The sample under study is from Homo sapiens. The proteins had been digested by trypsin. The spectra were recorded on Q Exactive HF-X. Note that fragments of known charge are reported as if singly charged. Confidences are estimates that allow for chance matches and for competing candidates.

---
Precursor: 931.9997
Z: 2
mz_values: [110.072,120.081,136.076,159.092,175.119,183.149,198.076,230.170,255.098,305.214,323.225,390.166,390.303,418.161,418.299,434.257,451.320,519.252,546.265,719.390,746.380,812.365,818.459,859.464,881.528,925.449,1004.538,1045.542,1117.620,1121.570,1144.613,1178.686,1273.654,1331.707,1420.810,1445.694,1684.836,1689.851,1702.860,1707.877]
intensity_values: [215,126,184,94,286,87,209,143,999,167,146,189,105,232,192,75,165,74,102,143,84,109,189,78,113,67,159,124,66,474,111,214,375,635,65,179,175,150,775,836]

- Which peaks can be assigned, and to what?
  175.119 y1; 519.252 y5; 746.380 y7; 859.464 y8; 1045.542 y9; 1144.613 y10; 1273.654 y11; 1445.694 y13; 418.299 b1; 719.390 b4; 818.459 b5; 1004.538 b6; 1117.620 b7; 390.303 a1; 159.092 immonium W; 305.214 whole tag

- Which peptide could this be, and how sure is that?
  (tmtpro)-LGDEVWLQVTGGER
P(correct): 0.99

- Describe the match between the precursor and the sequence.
  Theoretical m/z = 932.0002, thus error = -0.5 ppm.

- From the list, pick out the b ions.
  b1, b4, b5, b6 and b7.

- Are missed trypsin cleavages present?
  Missed sites: 0.